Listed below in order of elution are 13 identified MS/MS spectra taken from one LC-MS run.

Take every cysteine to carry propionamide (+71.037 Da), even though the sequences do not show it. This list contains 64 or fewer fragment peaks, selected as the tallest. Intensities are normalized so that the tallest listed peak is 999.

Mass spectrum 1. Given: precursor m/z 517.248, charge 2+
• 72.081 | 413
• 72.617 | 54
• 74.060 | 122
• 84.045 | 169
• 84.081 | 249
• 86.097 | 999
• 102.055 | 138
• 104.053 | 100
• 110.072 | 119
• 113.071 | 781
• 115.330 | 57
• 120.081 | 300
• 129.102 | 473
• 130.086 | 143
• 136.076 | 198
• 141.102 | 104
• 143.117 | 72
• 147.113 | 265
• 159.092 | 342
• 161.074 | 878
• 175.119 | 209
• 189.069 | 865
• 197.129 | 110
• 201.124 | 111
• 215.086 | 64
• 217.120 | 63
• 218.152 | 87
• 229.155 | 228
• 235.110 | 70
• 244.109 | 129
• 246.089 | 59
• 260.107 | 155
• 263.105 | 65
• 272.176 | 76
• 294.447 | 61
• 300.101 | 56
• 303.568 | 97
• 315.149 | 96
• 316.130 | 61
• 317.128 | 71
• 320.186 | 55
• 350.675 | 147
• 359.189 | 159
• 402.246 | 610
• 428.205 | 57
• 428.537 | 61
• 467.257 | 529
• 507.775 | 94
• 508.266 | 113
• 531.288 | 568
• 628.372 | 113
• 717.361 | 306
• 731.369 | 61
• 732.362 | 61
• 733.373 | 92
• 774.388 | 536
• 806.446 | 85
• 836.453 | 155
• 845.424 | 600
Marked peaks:
84.045  immonium E-H2O
86.097  immonium L/I
102.055  immonium E
104.053  immonium M
159.092  immonium W
161.074  a2
175.119  y1
189.069  b2
244.109  internal GW
260.107  b3
316.130  internal WE
317.128  b4
350.675  y6-NH3++
359.189  y6++
402.246  y4
531.288  y5
717.361  y6
774.388  y7
845.424  y8
Potential peptides: {"GMAGWEGGIR": 0.99}
Formula: C44H68N14O13S; Calculated mass: 1032.4811 Da; Bond coverage: 6 of 9; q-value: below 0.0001; Measured neutral mass: 1032.481 Da

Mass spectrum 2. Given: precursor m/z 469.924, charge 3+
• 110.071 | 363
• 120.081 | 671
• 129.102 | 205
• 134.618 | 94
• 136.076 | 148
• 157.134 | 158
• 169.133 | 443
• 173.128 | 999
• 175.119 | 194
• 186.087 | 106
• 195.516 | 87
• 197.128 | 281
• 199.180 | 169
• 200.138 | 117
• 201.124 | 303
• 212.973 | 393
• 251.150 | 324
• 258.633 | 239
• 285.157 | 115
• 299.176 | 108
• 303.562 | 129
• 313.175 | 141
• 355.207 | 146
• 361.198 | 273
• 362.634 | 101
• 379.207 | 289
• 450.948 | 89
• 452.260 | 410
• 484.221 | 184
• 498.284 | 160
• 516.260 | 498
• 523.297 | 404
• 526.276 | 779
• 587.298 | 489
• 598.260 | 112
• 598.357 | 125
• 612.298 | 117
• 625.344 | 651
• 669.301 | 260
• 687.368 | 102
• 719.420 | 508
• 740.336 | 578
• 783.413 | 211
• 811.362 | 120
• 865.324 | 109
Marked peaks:
110.071  immonium H
120.081  immonium F
169.133  internal VP-CO
175.119  y1
197.128  internal VP
251.150  b2
258.633  y4++
313.175  b5++
355.207  y3-CH4SO
361.198  b3-H2O
379.207  b3
452.260  y4-CH4SO
498.284  a4
516.260  y4
523.297  y5-CH4SO
526.276  b4
587.298  y5
625.344  b5
719.420  y7-CH4SO
783.413  y7
Potential peptides: {"HLQFVPVAPPM(ox)R": 0.99}
Formula: C65H102N18O15S; Calculated mass: 1406.7493 Da; Bond coverage: 7 of 11; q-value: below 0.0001; Measured neutral mass: 1406.750 Da

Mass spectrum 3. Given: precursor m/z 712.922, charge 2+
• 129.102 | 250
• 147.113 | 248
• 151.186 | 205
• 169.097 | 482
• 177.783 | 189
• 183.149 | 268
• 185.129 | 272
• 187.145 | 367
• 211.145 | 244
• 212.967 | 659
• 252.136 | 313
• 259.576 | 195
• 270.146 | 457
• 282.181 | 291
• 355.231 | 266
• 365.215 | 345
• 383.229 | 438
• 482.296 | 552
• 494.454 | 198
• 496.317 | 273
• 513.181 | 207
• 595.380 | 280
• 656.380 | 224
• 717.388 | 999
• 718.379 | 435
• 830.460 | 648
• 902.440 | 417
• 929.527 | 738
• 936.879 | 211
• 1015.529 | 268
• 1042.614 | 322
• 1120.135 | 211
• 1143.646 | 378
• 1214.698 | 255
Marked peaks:
129.102  y1-H2O
147.113  y1
169.097  internal PA
183.149  a2
211.145  b2
252.136  internal PAT-H2O
270.146  internal PAT
282.181  b3
355.231  a4
365.215  b4-H2O
383.229  b4
482.296  internal PATIV
496.317  b5
595.380  b6
656.380  y13++
830.460  y8
929.527  y9
1042.614  y10
1214.698  y12
Potential peptides: {"IPATIVLPEGTSVK": 0.99}
Formula: C65H113N15O20; Calculated mass: 1423.8286 Da; Bond coverage: 7 of 13; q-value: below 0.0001; Measured neutral mass: 1423.829 Da

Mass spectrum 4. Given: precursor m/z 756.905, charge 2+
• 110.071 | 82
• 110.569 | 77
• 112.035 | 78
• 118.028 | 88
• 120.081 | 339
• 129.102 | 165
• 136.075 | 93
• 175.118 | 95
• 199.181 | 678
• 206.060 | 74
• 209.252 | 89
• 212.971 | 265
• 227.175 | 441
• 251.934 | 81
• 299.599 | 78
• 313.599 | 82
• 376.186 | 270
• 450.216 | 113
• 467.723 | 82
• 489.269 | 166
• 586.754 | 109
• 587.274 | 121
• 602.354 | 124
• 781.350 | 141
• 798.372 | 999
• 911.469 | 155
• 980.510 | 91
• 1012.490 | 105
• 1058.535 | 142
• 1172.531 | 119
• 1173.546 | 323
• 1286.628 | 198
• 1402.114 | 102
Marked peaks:
110.071  immonium H
120.081  immonium F
129.102  y1-H2O
199.181  a2
227.175  b2
376.186  internal IDF
450.216  y4
489.269  internal IIDF
587.274  y5
602.354  b5
781.350  y7-NH3
798.372  y7
911.469  y8
1058.535  y9
1173.546  y10
1286.628  y11
Potential peptides: {"LIIDFIPNHTSDK": 0.99}
Formula: C69H109N17O21; Calculated mass: 1511.7984 Da; Bond coverage: 7 of 12; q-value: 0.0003; Measured neutral mass: 1511.795 Da

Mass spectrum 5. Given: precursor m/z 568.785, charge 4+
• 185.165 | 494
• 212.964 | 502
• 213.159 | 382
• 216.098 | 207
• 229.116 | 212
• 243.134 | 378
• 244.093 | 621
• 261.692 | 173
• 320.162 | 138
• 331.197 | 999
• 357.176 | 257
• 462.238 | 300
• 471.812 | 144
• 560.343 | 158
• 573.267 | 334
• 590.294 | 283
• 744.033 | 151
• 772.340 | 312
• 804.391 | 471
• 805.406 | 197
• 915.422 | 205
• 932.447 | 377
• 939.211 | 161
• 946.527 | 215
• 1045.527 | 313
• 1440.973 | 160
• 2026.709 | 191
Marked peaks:
185.165  a2
213.159  b2
216.098  internal EN-CO
229.116  internal DL
243.134  internal LE
244.093  internal EN
331.197  y3
357.176  internal LEN
462.238  y4
573.267  y5-NH3
590.294  y5
772.340  b7
804.391  y7
915.422  y8-NH3
932.447  y8
1045.527  y9
Potential peptides: {"VLENNSDLDQVLQDVQMPSK": 0.90}
Formula: C95H158N26O36S; Calculated mass: 2271.1053 Da; Bond coverage: 8 of 19; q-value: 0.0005; Measured neutral mass: 2271.111 Da

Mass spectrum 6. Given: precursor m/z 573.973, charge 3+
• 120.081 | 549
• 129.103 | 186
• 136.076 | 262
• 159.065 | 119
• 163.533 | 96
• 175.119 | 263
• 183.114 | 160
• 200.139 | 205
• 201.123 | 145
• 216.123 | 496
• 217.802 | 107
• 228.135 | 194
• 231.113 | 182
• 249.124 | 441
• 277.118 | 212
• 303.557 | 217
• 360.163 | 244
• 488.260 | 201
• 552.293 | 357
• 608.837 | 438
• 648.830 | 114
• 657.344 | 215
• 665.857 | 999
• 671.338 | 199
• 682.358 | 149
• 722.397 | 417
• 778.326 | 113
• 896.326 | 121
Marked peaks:
120.081  immonium F
175.119  y1
200.139  internal IN-CO
228.135  internal IN
249.124  a2
277.118  b2
488.260  y8++
552.293  y9++
608.837  y10++
657.344  y11-NH3++
665.857  y11++
722.397  y12++
Potential peptides: {"EFINLQSVLESERR": 0.90}
Formula: C74H122N22O25; Calculated mass: 1718.8951 Da; Bond coverage: 6 of 13; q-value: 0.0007; Measured neutral mass: 1718.897 Da

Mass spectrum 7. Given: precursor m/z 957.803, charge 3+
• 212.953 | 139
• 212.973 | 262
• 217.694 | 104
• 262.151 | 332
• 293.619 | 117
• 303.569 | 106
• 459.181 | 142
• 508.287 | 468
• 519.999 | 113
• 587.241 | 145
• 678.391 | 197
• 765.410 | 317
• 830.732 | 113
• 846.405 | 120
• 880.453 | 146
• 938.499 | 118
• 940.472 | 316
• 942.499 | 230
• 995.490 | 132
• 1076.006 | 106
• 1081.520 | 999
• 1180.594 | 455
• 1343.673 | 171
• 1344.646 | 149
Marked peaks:
262.151  y2
508.287  y4
678.391  y6
880.453  y8
942.499  b10
1081.520  y10
1180.594  y11
1343.673  y12
Potential peptides: {"GPSGLGFNIVGGTDQQYVSNDSGIFVSR": 0.90}
Formula: C125H191N35O43; Calculated mass: 2870.3835 Da; Bond coverage: 8 of 27; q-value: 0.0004; Measured neutral mass: 2870.387 Da

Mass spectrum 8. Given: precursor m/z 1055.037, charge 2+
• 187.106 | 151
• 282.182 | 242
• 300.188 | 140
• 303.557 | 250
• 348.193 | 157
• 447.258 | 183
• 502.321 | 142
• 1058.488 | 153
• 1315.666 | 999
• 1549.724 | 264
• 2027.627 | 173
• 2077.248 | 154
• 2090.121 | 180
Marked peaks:
187.106  b2
282.182  b3-H2O
300.188  b3
348.193  internal SIF
447.258  b4
502.321  y4
1315.666  y11
1549.724  y13
Potential peptides: {"VSIFLSM(ox)PDEIETEEIIK": 0.90}
Formula: C94H153N19O33S; Calculated mass: 2108.0599 Da; Bond coverage: 6 of 17; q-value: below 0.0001; Measured neutral mass: 2108.059 Da

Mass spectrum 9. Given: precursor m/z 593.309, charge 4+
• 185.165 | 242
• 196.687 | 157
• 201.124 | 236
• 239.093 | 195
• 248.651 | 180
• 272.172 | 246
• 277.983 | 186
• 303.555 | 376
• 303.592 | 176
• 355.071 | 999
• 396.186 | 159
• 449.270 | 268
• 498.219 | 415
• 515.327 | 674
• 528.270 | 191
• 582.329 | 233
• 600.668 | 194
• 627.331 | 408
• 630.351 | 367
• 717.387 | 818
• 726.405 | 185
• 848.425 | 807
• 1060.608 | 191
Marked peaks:
185.165  a2
498.219  internal PGDLD
515.327  y5
528.270  b5
627.331  b6
630.351  y6
717.387  y7
726.405  b7
848.425  y8
Potential peptides: {"LVEEGVVSPGDLDLVMSDGLGLR": 0.90}
Formula: C102H172N26O36S; Calculated mass: 2369.2148 Da; Bond coverage: 7 of 22; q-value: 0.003; Measured neutral mass: 2369.207 Da

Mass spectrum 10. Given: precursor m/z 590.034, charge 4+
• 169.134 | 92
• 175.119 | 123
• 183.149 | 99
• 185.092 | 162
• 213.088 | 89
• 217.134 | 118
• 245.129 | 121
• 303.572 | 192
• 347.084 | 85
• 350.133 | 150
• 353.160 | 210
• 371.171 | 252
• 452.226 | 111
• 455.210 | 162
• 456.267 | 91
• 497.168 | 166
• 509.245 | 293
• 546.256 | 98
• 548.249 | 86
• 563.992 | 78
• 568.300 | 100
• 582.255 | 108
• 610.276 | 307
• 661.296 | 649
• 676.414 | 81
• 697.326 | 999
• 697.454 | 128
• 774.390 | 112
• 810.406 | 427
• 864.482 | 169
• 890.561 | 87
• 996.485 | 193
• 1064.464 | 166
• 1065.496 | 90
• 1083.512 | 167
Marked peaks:
175.119  y1
185.092  internal PS
213.088  internal PD
350.133  b3
353.160  internal PSW-H2O
371.171  internal PSW
452.226  y3
455.210  internal PDLE
497.168  b4
509.245  y4
546.256  b5-CH4SO
568.300  internal PDLEL
697.326  y6
810.406  y7
996.485  y8
1064.464  b9
1065.496  y9-H2O
1083.512  y9
Potential peptides: {"SDFM(ox)LPDLELPSWLSTGNYR": 0.99}
Formula: C106H157N25O34S; Calculated mass: 2356.1045 Da; Bond coverage: 10 of 19; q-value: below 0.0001; Measured neutral mass: 2356.107 Da

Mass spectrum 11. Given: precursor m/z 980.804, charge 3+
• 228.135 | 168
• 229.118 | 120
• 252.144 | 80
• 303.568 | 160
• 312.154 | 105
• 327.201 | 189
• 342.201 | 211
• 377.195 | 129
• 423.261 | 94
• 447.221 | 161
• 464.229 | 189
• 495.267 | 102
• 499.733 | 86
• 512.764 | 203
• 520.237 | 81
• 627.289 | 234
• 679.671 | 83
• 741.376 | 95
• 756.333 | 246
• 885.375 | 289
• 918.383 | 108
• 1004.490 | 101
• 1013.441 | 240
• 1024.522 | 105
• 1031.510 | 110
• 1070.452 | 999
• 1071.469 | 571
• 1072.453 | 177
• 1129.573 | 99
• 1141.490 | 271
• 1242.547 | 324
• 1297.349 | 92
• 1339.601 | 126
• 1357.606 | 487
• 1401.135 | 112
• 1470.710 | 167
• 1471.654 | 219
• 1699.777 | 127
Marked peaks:
228.135  b2
229.118  internal ID
327.201  b3
342.201  internal LLD
377.195  y3
423.261  b4-NH3
464.229  y4
627.289  y5
741.376  b7
756.333  y6
885.375  y7
1013.441  y8
1070.452  y9
1129.573  b10
1141.490  y10
1242.547  y11
Potential peptides: {"QVVIDGETCLLDILDTAGQEEYSAMR": 0.99}
Formula: C124H202N32O46S2; Calculated mass: 2939.3892 Da; Bond coverage: 13 of 25; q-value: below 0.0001; Measured neutral mass: 2939.390 Da

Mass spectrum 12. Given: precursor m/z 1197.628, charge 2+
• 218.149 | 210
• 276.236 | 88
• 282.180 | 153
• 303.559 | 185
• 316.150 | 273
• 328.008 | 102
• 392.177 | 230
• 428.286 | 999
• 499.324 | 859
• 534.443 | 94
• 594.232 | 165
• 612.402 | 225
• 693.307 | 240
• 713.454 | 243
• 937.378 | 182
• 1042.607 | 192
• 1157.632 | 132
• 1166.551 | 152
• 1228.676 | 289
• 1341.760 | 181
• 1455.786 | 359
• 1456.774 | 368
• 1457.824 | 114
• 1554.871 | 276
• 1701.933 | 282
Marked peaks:
218.149  y2
282.180  internal IAP
316.150  b3
392.177  internal DLY
428.286  y4
499.324  y5
594.232  b5
612.402  y6
693.307  b6
713.454  y7
1042.607  y10
1157.632  y11
1228.676  y12
1341.760  y13
1455.786  y14
1554.871  y15
1701.933  y16
Potential peptides: {"SDLYDVFVNLADSEITIAPLAK": 0.99}
Formula: C109H172N24O36; Calculated mass: 2393.2366 Da; Bond coverage: 14 of 21; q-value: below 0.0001; Measured neutral mass: 2393.241 Da

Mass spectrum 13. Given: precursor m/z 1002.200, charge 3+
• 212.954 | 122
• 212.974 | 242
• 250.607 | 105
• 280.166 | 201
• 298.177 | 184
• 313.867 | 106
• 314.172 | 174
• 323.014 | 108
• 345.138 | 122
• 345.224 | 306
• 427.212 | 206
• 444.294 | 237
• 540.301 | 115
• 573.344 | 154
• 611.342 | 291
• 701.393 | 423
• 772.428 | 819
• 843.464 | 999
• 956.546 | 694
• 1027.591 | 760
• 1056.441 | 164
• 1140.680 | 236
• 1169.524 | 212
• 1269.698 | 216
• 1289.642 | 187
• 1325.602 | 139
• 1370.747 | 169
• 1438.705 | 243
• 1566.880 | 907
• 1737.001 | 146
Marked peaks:
280.166  internal PVT-H2O
298.177  internal PVT
314.172  internal EIA
345.138  b3
345.224  y3
444.294  y4
540.301  internal PVTEI
573.344  y5
611.342  internal PVTEIA
701.393  y6
772.428  y7
843.464  y8
956.546  y9
1027.591  y10
1056.441  b9
1140.680  y11
1169.524  b10
1269.698  y12
1325.602  b12
1370.747  y13
1438.705  b13
1566.880  y15
1737.001  y17
Potential peptides: {"TQDVNYMFGIVGIPVTEIALAAQEVGIR": 0.99}
Formula: C135H218N34O41S; Calculated mass: 3003.5739 Da; Bond coverage: 17 of 27; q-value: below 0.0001; Measured neutral mass: 3003.578 Da

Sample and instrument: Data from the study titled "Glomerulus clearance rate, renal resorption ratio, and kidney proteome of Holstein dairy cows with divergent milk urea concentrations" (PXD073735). Sample from Bos taurus. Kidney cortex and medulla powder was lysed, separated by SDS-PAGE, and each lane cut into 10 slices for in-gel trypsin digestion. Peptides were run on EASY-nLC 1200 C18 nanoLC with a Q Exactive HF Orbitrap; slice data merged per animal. Conditions of this sample: strain: German Holstein; material: kidney cortex and medulla; medium: total mixed ration, 15% crude protein. The proteins were cleaved with trypsin. The measurements were made on Q Exactive HF.